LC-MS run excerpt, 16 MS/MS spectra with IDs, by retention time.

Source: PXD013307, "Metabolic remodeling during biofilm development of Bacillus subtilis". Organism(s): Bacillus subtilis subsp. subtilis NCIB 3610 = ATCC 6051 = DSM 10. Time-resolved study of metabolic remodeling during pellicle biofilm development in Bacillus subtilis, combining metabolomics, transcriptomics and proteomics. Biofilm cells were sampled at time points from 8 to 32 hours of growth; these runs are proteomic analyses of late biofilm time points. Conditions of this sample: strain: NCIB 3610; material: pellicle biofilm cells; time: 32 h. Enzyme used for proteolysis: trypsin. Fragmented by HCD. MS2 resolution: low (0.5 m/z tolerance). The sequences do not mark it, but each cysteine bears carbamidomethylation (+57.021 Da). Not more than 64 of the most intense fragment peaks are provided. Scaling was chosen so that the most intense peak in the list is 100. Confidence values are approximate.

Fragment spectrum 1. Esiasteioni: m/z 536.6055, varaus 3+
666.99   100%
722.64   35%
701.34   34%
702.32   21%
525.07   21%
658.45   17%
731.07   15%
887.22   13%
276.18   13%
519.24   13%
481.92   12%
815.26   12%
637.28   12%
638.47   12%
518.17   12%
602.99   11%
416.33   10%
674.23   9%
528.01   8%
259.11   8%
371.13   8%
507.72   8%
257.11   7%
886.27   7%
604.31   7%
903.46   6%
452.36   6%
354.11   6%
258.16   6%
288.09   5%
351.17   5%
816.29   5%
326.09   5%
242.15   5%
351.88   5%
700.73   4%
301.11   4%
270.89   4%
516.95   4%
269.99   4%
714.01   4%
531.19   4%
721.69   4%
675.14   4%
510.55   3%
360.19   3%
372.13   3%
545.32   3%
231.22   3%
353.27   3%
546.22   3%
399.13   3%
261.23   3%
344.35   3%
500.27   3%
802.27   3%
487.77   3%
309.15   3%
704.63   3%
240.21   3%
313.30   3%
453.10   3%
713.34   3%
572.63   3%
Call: FQGNEETKEEIRK [confident]
Modified residues: none | Order taken from the database: G3-E5, T7-K8, I11-K13
Fragment assignments: 416.33 y3+, 545.32 y4+, 674.23 y5+, 903.46 y7+, 452.36 y7++, 516.95 y8++, 666.99 y11++, 731.07 y12++, 276.18 b2+, 259.11 b2-NH3+, 675.14 y5+ isotope

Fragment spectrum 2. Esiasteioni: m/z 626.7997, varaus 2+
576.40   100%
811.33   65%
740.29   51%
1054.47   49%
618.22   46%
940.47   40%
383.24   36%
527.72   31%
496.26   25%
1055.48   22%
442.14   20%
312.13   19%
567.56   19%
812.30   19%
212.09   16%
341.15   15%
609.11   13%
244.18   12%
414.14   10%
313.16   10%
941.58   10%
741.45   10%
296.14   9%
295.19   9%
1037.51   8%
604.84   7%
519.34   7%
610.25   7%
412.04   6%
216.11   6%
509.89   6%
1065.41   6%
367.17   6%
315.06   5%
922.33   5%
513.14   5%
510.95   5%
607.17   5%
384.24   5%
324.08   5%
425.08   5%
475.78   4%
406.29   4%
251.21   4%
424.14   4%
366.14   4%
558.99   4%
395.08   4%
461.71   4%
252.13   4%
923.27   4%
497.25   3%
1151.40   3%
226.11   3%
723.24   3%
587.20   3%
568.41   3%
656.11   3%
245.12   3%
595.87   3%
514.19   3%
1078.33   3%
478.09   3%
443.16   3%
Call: TPNEADEIAHR [confident]
Modified residues: none | Order taken from the database: D6-E7
Fragment assignments: 312.13 y2+, 383.24 y3+, 496.26 y4+, 740.29 y6+, 811.33 y7+, 406.29 y7++, 940.47 y8+, 1054.47 y9+, 527.72 y9++, 576.40 y10++, 313.16 b3+, 442.14 b4+, 513.14 b5+, 1078.33 b10+, 366.14 y3-NH3+, 723.24 y6-NH3+, 922.33 y8-H2O+, 1037.51 y9-NH3+, 296.14 b3-NH3+, 424.14 b4-H2O+, 425.08 b4-NH3+, 414.14 a4+, 295.19 b3-H2O+ or y2-NH3+, 618.22 prec-H2O++, 384.24 y3+ isotope, 443.16 b4+ isotope, 497.25 y4+ isotope, 741.45 y6+ isotope, 812.30 y7+ isotope, 923.27 y8-H2O+ isotope, 941.58 y8+ isotope, 1055.48 y9+ isotope

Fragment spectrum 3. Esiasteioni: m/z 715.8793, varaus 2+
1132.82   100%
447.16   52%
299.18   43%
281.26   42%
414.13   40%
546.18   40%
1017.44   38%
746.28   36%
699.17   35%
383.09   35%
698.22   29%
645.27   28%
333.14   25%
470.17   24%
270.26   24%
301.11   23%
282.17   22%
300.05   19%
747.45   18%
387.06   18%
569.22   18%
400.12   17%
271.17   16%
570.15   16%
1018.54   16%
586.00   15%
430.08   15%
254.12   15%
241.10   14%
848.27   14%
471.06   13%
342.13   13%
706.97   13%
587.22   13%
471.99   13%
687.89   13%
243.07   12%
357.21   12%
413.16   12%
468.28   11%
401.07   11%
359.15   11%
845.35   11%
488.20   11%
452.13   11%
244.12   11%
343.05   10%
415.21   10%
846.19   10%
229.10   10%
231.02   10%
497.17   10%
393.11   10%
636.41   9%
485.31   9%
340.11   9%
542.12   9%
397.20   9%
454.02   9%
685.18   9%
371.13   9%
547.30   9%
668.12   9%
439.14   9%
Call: GKIDGDVTVVNGEK [confident]
Modified residues: none | Order taken from the database: G1-I3, G5-D6, G12-K14
Fragment assignments: 333.14 y3+, 447.16 y4+, 546.18 y5+, 645.27 y6+, 746.28 y7+, 845.35 y8+, 1017.44 y10+, 299.18 b3+, 414.13 b4+, 685.18 b7+, 430.08 y4-NH3+, 281.26 b3-H2O+, 397.20 b4-NH3+, 569.22 b6-NH3+, 706.97 prec-H2O++, 415.21 b4+ isotope, 547.30 y5+ isotope, 747.45 y7+ isotope, 1018.54 y10+ isotope

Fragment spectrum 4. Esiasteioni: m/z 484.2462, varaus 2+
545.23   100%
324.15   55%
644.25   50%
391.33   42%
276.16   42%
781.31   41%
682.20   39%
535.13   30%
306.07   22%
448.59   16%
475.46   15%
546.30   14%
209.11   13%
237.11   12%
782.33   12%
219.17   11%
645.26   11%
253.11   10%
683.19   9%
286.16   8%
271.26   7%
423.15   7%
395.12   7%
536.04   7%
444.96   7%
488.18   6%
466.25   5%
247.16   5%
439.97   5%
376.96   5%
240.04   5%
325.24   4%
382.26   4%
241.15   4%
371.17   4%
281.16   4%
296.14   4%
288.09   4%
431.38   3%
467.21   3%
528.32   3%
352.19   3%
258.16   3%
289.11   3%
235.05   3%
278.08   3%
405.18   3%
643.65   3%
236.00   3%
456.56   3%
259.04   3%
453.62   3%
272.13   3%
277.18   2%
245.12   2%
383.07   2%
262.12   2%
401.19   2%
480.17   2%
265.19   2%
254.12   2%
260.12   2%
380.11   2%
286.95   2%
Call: SVVFSGDTR [confident]
Modified residues: none | Order taken from the database: S1-V2, S5-D7, T8-R9
Fragment assignments: 276.16 y2+, 535.13 y5+, 682.20 y6+, 781.31 y7+, 286.16 b3+, 391.33 y3+ or y7++, 475.46 prec-H2O++, 536.04 y5+ isotope, 683.19 y6+ isotope, 782.33 y7+ isotope

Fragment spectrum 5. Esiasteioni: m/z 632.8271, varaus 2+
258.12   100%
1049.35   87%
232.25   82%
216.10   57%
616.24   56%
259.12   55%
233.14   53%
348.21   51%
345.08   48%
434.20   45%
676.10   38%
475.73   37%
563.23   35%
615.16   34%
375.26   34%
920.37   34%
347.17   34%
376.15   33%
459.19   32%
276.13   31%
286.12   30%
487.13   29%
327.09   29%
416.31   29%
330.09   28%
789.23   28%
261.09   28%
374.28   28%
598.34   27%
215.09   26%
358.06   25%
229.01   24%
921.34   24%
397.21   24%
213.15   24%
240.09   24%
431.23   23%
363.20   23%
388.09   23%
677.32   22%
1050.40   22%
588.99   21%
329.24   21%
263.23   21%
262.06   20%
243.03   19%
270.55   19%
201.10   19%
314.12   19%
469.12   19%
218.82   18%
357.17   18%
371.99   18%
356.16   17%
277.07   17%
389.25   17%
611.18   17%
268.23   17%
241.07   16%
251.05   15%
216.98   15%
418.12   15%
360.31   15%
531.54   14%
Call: SKEMILEATDK [confident]
Modified residues: none | Order taken from the database: S1-K2, T9-K11
Fragment assignments: 363.20 y3+, 434.20 y4+, 563.23 y5+, 676.10 y6+, 789.23 y7+, 920.37 y8+, 1049.35 y9+, 216.10 b2+, 345.08 b3+, 327.09 b3-H2O+, 459.19 b4-NH3+, 921.34 y8+ isotope, 1050.40 y9+ isotope

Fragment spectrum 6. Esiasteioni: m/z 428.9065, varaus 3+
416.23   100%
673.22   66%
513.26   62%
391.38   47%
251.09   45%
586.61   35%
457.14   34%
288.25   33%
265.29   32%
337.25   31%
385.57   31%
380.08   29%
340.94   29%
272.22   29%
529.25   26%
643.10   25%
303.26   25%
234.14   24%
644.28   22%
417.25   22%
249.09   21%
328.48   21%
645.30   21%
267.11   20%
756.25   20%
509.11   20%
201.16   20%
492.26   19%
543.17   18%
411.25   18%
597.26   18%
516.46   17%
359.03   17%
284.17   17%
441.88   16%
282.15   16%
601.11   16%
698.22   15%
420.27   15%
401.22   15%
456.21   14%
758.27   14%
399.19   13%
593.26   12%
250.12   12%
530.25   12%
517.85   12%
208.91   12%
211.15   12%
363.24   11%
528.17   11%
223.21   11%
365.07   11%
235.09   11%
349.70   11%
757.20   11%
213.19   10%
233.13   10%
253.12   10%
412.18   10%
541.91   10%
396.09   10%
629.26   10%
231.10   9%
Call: IHEFNDIIRK [confident]
Modified residues: none | Order taken from the database: F4-D6, R9-K10
Fragment assignments: 303.26 y2+, 416.23 y3+, 529.25 y4+, 265.29 y4++, 517.85 y8++, 586.61 y9++, 391.38 y9+++, 251.09 b2+, 380.08 b3+, 756.25 b6+, 399.19 y3-NH3+, 417.25 y3+ isotope, 530.25 y4+ isotope, 757.20 b6+ isotope

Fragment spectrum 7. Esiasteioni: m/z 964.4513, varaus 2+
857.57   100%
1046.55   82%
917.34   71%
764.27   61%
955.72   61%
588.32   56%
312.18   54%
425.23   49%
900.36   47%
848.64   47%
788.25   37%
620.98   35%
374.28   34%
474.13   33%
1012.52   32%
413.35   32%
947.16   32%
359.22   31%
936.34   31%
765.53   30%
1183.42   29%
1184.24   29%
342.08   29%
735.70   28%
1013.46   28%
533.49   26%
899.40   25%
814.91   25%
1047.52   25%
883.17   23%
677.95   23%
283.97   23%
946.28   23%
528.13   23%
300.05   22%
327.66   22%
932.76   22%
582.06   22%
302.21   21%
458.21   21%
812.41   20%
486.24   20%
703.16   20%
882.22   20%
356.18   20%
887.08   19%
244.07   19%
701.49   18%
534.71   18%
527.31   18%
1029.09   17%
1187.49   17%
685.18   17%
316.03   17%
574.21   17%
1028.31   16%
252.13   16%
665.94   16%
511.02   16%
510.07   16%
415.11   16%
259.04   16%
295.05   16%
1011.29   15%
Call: TLWGDDGHEESIYLHR [confident]
Modified residues: none | Order taken from the database: T1-L2, H15-R16
Fragment assignments: 312.18 y2+, 425.23 y3+, 588.32 y4+, 701.49 y5+, 788.25 y6+, 917.34 y7+, 1046.55 y8+, 1183.42 y9+, 620.98 y10++, 764.27 y13++, 857.57 y14++, 458.21 b4+, 882.22 b8+, 1011.29 b9+, 295.05 y2-NH3+, 899.40 y7-H2O+, 955.72 prec-H2O++, 1047.52 y8+ isotope

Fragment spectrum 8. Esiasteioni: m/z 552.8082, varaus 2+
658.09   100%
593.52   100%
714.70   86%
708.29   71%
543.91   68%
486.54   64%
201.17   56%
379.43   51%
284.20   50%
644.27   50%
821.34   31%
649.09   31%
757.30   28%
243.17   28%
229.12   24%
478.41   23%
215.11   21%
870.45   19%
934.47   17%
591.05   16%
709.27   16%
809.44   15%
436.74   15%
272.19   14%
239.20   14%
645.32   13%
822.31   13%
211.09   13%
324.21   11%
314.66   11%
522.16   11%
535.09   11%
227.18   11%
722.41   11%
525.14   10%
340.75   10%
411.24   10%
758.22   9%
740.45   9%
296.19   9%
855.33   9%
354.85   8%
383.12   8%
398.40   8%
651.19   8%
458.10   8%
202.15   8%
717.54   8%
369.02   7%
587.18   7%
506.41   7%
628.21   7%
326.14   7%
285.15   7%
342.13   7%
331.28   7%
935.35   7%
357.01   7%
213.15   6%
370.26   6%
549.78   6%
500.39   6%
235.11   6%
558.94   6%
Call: AVLIGESLM(ox)R [probable]
Modified residues: oxidation on M9 | Order taken from the database: A1-V2, S7-R10
Fragment assignments: 522.16 y4+, 651.19 y5+, 326.14 y5++, 708.29 y6+, 354.85 y6++, 821.34 y7+, 411.24 y7++, 934.47 y8+, 284.20 b3+, 543.91 prec-H2O++, 709.27 y6+ isotope, 822.31 y7+ isotope, 935.35 y8+ isotope

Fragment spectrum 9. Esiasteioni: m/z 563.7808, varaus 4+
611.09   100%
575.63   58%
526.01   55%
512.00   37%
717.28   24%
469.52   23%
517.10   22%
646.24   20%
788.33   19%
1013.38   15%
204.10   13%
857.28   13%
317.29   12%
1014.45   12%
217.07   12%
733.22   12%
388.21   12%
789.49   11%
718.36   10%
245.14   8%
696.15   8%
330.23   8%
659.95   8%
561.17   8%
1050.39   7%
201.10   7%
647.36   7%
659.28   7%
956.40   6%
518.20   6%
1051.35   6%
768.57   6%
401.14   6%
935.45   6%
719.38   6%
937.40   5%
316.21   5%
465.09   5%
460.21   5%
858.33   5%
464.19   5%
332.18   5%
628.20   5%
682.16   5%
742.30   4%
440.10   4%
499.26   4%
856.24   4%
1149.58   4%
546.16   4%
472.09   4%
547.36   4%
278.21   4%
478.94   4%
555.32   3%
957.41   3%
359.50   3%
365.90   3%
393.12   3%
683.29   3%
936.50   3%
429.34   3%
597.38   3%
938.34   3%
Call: YEHEHPSGIVAPFAAEEALGK [confident]
Modified residues: none | Order taken from the database: Y1-H5, P6-G8, G20-K21
Fragment assignments: 204.10 y2+, 317.29 y3+, 388.21 y4+, 646.24 y6+, 717.28 y7+, 788.33 y8+, 935.45 y9+, 696.15 b5+, 937.40 b8+, 469.52 b8++, 1050.39 b9+, 526.01 b9++, 1149.58 b10+, 575.63 b10++, 611.09 b11++, 659.28 b12++, 733.22 b13++, 499.26 y5-H2O+, 517.10 y5+ or y10++, 647.36 y6+ isotope, 718.36 y7+ isotope, 789.49 y8+ isotope, 936.50 y9+ isotope, 938.34 b8+ isotope

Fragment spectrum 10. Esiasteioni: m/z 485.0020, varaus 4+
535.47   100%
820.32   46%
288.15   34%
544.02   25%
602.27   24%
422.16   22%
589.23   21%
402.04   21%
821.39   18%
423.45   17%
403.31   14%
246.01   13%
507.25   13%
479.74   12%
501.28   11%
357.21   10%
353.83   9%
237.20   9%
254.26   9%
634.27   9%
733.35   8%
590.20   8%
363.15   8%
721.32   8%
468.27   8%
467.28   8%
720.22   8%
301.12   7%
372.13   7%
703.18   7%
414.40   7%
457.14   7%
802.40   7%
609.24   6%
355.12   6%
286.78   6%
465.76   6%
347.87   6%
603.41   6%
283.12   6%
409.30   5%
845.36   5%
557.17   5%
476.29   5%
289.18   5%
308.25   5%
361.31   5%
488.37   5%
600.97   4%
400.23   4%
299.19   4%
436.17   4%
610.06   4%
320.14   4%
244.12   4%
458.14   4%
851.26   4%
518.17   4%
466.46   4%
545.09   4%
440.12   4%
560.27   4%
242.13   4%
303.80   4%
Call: KLLHTDHIQMMWDLR [confident]
Modified residues: none | Order taken from the database: K1-L2, L3-H7, L14-R15
Fragment assignments: 288.15 y2+, 403.31 y3+, 589.23 y4+, 720.22 y5+, 851.26 y6+, 242.13 b2+, 845.36 b7+, 423.45 b7++, 479.74 b8++, 544.02 b9++, 363.15 b9+++, 590.20 y4+ isotope

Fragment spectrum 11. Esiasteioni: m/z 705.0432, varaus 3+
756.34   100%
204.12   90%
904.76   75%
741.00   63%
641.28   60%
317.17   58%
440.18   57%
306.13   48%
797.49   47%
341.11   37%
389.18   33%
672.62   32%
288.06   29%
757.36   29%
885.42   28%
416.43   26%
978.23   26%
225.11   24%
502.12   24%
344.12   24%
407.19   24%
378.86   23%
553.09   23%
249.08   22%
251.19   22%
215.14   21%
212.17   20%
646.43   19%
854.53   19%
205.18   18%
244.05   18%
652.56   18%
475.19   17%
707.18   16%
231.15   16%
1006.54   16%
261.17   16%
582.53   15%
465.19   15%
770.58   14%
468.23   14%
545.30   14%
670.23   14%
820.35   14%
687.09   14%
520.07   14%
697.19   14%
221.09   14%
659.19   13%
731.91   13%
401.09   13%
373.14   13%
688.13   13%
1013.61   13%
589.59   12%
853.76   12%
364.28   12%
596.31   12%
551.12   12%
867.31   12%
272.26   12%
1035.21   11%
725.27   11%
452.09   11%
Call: TGFTLIHSGWKEPNEVIGK [confident]
Modified residues: none | Order taken from the database: S8-W10, P13-N14, E15-V16, G18-K19
Fragment assignments: 204.12 y2+, 317.17 y3+, 545.30 y5+, 756.34 y7+, 378.86 y7++, 885.42 y8+, 1013.61 y9+, 672.62 y12++, 741.00 y13++, 797.49 y14++, 904.76 y16++, 978.23 y17++, 1006.54 y18++, 306.13 b3+, 407.19 b4+, 389.18 b4-H2O+, 757.36 y7+ isotope

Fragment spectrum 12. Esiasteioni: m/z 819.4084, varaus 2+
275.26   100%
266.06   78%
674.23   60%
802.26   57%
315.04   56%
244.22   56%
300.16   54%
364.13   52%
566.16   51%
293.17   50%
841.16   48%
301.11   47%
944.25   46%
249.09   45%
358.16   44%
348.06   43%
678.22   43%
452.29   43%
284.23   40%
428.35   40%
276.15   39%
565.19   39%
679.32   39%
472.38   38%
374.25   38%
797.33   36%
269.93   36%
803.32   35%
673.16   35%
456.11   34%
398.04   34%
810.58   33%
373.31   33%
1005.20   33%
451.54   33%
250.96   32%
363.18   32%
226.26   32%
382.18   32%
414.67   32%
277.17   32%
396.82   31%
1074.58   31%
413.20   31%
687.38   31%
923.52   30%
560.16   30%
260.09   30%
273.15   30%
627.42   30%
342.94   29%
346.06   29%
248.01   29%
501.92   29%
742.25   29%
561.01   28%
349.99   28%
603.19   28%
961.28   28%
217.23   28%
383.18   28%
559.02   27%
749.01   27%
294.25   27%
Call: HQDALLYYVELHH [confident]
Modified residues: none | Order taken from the database: H1-Q2, D3-A4, Y8-L11
Fragment assignments: 293.17 y2+, 797.33 y6+, 266.06 b2+, 452.29 b4+, 565.19 b5+, 678.22 b6+, 248.01 b2-H2O+, 810.58 prec-H2O++

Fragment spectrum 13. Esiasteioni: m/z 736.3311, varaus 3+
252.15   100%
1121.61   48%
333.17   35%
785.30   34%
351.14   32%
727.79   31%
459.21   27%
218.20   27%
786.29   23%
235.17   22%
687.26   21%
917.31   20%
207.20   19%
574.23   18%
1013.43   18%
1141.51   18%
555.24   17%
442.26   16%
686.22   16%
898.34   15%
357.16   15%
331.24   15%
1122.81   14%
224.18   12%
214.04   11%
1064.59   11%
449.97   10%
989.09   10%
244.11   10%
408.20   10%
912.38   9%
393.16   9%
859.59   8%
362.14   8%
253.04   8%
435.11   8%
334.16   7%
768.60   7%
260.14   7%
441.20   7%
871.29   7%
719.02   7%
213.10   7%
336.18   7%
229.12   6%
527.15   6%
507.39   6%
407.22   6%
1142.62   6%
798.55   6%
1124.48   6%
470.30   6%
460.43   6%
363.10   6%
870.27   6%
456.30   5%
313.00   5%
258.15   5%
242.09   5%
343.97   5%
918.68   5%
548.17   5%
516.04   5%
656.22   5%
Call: ETGSDFIREQMEQYMSQK [probable]
Modified residues: none | Order taken from the database: E1-T2, G3-S4, F6-Q13, Y14-M15, S16-K18
Fragment assignments: 362.14 y3+, 656.22 y5+, 859.59 y13++, 917.31 y14++, 989.09 y16++, 258.15 y2-NH3+, 213.10 b2-H2O+, 357.16 b4-H2O+, 260.14 a3+

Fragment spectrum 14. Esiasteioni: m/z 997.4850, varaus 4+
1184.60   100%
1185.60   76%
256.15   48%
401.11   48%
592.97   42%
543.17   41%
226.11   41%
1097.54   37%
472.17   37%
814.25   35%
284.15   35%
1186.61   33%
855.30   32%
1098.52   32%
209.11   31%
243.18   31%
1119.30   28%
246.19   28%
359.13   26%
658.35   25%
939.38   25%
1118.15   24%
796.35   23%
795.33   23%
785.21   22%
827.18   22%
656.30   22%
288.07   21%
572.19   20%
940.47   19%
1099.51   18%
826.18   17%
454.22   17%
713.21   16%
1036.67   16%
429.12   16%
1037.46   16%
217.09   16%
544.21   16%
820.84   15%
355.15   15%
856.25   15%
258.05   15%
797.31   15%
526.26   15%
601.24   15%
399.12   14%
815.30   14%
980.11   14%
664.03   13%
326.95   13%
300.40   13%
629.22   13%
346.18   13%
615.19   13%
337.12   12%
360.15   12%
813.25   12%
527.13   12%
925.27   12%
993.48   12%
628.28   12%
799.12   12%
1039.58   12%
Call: NKPGSIGCPWPSTDAAIYSEETGELAAPYEHGEIIVK [confident]
Modified residues: only the fixed ones | Order taken from the database: N1-K2, P3-C8, P9-W10, P11-I17, S19-L25, P28-E30, V36-K37
Fragment assignments: 246.19 y2+, 359.13 y3+, 472.17 y4+, 601.24 y5+, 658.35 y6+, 795.33 y7+, 1184.60 y10+, 592.97 y10++, 628.28 y11++, 664.03 y12++, 1036.67 y19++, 1118.15 y20++, 243.18 b2+, 814.25 b8+, 1097.54 b10+, 226.11 b2-NH3+, 796.35 b8-H2O+, 785.21 y14++ or b15++, 815.30 b8+ isotope, 1098.52 b10+ isotope, 1185.60 y10+ isotope

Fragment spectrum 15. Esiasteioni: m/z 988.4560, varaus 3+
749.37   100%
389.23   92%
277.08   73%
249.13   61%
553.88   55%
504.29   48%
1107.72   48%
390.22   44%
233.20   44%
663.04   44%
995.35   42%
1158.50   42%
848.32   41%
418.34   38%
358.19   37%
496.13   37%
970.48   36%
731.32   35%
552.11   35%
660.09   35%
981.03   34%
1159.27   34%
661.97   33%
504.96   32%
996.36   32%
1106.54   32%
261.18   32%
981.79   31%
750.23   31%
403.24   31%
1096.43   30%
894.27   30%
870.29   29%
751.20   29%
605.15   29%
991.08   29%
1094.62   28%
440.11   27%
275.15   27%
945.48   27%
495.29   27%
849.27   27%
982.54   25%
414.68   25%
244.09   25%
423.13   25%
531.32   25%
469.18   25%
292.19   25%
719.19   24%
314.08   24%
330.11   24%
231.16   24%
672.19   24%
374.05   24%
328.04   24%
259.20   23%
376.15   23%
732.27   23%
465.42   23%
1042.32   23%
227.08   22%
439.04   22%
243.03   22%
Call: EFVLDM(ox)AETHDIPYQYFVSGGGTDAGK [probable]
Modified residues: oxidation on M6 | Order taken from the database: L4-Q15, S19-G20, G21-D24, A25-K27
Fragment assignments: 275.15 y3+, 605.15 y7+, 749.37 y9+, 848.32 y10+, 995.35 y11+, 1158.50 y12+, 945.48 y26+++, 277.08 b2+, 376.15 b3+, 259.20 b2-H2O+, 249.13 a2+, 750.23 y9+ isotope, 849.27 y10+ isotope, 996.36 y11+ isotope

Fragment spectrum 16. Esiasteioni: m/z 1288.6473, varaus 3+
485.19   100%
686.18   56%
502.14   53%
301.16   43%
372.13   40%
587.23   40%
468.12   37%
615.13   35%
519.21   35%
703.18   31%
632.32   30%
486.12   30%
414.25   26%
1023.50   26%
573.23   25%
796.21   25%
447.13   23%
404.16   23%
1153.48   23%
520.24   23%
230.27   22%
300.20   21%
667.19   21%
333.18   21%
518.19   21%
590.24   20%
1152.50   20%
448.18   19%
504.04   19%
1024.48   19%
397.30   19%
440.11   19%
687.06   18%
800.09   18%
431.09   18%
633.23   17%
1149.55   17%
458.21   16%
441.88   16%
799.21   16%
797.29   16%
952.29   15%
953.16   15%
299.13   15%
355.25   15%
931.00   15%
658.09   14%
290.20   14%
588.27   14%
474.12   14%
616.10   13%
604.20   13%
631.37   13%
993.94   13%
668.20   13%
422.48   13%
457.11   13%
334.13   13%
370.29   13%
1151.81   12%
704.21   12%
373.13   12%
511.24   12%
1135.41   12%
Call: AIDNAFALDM(ox)ALGGSTNTVLHTLALANEAGVEYSLER [probable]
Modified residues: oxidation on M10 | Order taken from the database: A1-D3, L8-A11, L12-V19, L20-N27, G30-V31, Y33-R37
Fragment assignments: 667.19 y5+, 796.21 y6+, 952.29 y8+, 1023.50 y9+, 1152.50 y10+, 993.94 y18++, 300.20 b3+, 414.25 b4+, 485.19 b5+, 632.32 b6+, 703.18 b7+, 1149.55 b11+, 468.12 b5-NH3+, 486.12 b5+ isotope, 704.21 b7+ isotope, 797.29 y6+ isotope, 1024.48 y9+ isotope